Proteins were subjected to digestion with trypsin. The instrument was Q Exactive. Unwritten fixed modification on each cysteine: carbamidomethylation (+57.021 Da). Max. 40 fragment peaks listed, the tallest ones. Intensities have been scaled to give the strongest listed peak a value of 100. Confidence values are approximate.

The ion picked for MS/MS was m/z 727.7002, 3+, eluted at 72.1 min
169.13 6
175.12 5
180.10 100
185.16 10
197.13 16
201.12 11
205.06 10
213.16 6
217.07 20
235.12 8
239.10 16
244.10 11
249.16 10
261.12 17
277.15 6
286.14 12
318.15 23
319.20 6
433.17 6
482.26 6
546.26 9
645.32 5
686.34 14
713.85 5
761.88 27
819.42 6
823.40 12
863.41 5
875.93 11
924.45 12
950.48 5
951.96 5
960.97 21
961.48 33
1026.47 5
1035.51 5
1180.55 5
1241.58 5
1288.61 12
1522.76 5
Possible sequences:
1. IM(ox)GLDLPHGGHLTHGFYTAK (prob. 99%)
PTMs: oxidation on M2
Molecular formula: C99H149N27O27S
Monoisotopic mass: 2180.0837 Da
Error: -2.3 ppm
Measured neutral mass: 2180.079 Da
Peak labels:
| m/z | ion |
|---|---|
| 319.20 | y3 |
| 482.26 | y4 |
| 686.34 | y6 |
| 823.40 | y7 |
| 924.45 | y8 |
| 1522.76 | y14 |
| 761.88 | y14^2+ |
| 875.93 | y16^2+ |
| 261.12 | b2 |
| 318.15 | b3 |
| 546.26 | b5 |
| 950.48 | b9 |
| 201.12 | y2-17 |
| 197.13 | b2-64 |
| 286.14 | int GLD |
| 433.17 | int M(ox)GLD |